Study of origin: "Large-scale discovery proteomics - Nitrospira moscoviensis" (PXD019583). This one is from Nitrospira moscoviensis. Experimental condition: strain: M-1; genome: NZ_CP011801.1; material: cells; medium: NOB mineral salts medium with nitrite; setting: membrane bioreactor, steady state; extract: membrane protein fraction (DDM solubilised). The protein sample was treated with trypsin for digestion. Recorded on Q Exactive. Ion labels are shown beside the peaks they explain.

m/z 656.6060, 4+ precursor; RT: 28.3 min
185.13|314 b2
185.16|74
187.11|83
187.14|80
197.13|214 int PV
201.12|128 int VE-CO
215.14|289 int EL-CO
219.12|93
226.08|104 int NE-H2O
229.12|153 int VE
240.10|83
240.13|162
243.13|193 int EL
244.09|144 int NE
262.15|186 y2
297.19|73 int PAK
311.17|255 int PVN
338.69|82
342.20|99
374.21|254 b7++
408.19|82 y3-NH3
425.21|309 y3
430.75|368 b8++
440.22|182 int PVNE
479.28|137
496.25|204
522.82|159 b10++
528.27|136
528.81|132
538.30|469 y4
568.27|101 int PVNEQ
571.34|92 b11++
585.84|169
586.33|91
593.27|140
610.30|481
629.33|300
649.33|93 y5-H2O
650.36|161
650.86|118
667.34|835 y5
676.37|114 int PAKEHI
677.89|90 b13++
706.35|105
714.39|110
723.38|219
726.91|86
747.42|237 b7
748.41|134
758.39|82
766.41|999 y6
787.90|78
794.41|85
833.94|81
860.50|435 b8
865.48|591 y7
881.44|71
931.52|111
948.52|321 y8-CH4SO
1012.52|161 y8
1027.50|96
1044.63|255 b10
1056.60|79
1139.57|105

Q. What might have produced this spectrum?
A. ALPAKEHIALPVNEQM[+15.9949]VVELYSR (secure, 99%)

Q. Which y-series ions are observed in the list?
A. y2, y3, y4, y5, y6, y7 and y8.

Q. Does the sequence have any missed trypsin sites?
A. Cleavage was missed after K5, for a total of 1.